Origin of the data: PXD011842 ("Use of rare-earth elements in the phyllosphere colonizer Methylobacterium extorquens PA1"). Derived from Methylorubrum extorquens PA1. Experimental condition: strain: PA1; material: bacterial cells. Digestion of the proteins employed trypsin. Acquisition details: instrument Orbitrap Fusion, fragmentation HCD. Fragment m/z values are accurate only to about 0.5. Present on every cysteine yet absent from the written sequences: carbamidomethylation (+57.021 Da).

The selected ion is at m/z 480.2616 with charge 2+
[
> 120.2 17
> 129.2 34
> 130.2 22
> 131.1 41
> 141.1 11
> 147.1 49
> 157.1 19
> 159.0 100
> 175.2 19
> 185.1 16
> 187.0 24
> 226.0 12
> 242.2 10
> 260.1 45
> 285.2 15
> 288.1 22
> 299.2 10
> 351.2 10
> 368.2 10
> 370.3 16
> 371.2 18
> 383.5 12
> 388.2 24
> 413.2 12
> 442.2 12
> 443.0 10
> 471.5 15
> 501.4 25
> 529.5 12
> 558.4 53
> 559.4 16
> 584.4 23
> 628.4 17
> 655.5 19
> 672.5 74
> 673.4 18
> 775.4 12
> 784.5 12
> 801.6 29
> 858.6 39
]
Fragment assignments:
129.2 y1-H2O+
131.1 a2+
141.1 b2-H2O+
147.1 y1+
159.0 b2+
242.2 y2-H2O+
260.1 a3+ or y2+
288.1 b3+
370.3 y3-H2O+
371.2 y3-NH3+
388.2 y3+
442.2 b5-NH3+
471.5 precursor-H2O++
501.4 y4+
558.4 y5+
559.4 y5+ M+1
655.5 y6-NH3+
672.5 y6+
673.4 y6+ M+1
784.5 y7-NH3+
801.6 y7+
858.6 y8+
Putative peptide: TGENGLQLK [99%]
Chemical formula: C40H70N12O15 | Monoisotopic mass: 958.5084 Da | Error: +0.3 ppm | Explained intensity: 72% | Bonds covered: 7 of 8 | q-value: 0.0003 | Neutral mass: 958.509 Da | Order taken from the database: Q7-L8